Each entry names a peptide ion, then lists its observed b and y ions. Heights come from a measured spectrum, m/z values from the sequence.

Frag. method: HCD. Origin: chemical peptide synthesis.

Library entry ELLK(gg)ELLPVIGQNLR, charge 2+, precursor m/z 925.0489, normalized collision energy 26
picco 175.119 int. 2 y1
picco 243.134 int. 2 b2
picco 356.218 int. 4 b3
picco 402.246 int. 2 y3
picco 530.305 int. 1 y4
picco 587.326 int. 19 y5
picco 598.356 int. 16 b4
picco 700.410 int. 8 y6
picco 727.398 int. 7 b5
picco 747.444 int. 14 y12++
picco 799.478 int. 2 y7
picco 803.986 int. 9 y13++
picco 840.483 int. 13 b6
picco 896.531 int. 100 y8
picco 953.567 int. 42 b7
picco 1009.615 int. 25 y9
picco 1122.699 int. 16 y10
picco 1149.688 int. 4 b9
picco 1251.742 int. 19 y11
picco 1262.772 int. 7 b10
picco 1493.880 int. 3 y12

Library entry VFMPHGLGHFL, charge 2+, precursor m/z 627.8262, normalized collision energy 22
picco 132.102 int. 7 y1
picco 247.144 int. 76 b2
picco 279.170 int. 17 y2
picco 378.185 int. 18 b3
picco 390.711 int. 24 y7++
picco 416.229 int. 4 y3
picco 439.238 int. 62 y8++
picco 473.251 int. 7 y4
picco 488.745 int. 22 b9++
picco 504.758 int. 62 y9++
picco 562.279 int. 62 b10++
picco 578.292 int. 21 y10++
picco 612.296 int. 8 b5
picco 643.356 int. 15 y6
picco 669.318 int. 3 b6
picco 780.415 int. 9 y7
picco 782.402 int. 8 b7
picco 877.468 int. 100 y8
picco 976.482 int. 19 b9
picco 1008.508 int. 25 y9

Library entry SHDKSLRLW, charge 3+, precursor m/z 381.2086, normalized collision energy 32
picco 205.097 int. 27 y1
picco 225.098 int. 100 b2
picco 234.614 int. 9 b4++
picco 278.130 int. 5 b5++
picco 318.181 int. 9 y2
picco 340.125 int. 35 b3
picco 401.750 int. 3 y6++
picco 412.722 int. 21 b7++
picco 459.264 int. 4 y7++
picco 468.220 int. 9 b4
picco 474.282 int. 63 y3
picco 527.793 int. 12 y8++
picco 555.252 int. 4 b5
picco 587.366 int. 64 y4
picco 674.398 int. 66 y5
picco 802.493 int. 10 y6
picco 917.520 int. 10 y7

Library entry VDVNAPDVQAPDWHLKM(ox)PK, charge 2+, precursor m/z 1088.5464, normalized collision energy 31
picco 215.103 int. 14 b2
picco 244.166 int. 22 y2
picco 314.171 int. 14 b3
picco 391.201 int. 22 y3
picco 428.214 int. 22 b4
picco 499.251 int. 65 b5
picco 519.296 int. 16 y4
picco 596.304 int. 5 b6
picco 632.380 int. 11 y5
picco 711.331 int. 14 b7
picco 733.385 int. 16 y12++
picco 769.439 int. 14 y6
picco 810.399 int. 11 b8
picco 839.424 int. 100 y14++
picco 874.943 int. 32 y15++
picco 931.965 int. 27 y16++
picco 938.458 int. 3 b9
picco 955.518 int. 35 y7
picco 981.499 int. 27 y17++
picco 1009.495 int. 11 b10
picco 1070.545 int. 11 y8
picco 1167.598 int. 54 y9
picco 1238.635 int. 46 y10
picco 1366.694 int. 16 y11
picco 1465.762 int. 11 y12
picco 1677.842 int. 22 y14

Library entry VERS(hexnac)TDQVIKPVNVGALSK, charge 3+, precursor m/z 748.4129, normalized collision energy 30
picco 147.113 int. 10 y1
picco 229.118 int. 2 b2
picco 234.145 int. 22 y2
picco 347.229 int. 7 y3
picco 442.764 int. 13 y9++
picco 475.287 int. 7 y5
picco 506.811 int. 15 y10++
picco 563.353 int. 3 y11++
picco 676.917 int. 10 y13++
picco 787.467 int. 5 y8
picco 884.520 int. 100 y9
picco 891.405 int. 17 b6
picco 1012.615 int. 28 y10
picco 1019.464 int. 3 b7
picco 1118.532 int. 15 b8
picco 1125.699 int. 10 y11
picco 1231.616 int. 18 b9
picco 1352.826 int. 5 y13
picco 1359.711 int. 5 b10

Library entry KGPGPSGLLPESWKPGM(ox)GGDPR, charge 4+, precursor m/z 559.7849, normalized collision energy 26
picco 175.119 int. 1 y1
picco 272.172 int. 100 y2
picco 347.698 int. 3 b8++
picco 404.240 int. 4 b9++
picco 452.766 int. 2 b10++
picco 477.222 int. 42 y13+++
picco 514.917 int. 3 y14+++
picco 558.766 int. 2 y10++
picco 581.304 int. 7 b7
picco 602.282 int. 9 y11++
picco 617.314 int. 1 b19+++
picco 666.804 int. 7 y12++
picco 694.388 int. 58 b8
picco 715.330 int. 71 y13++
picco 802.351 int. 5 y8
picco 807.472 int. 65 b9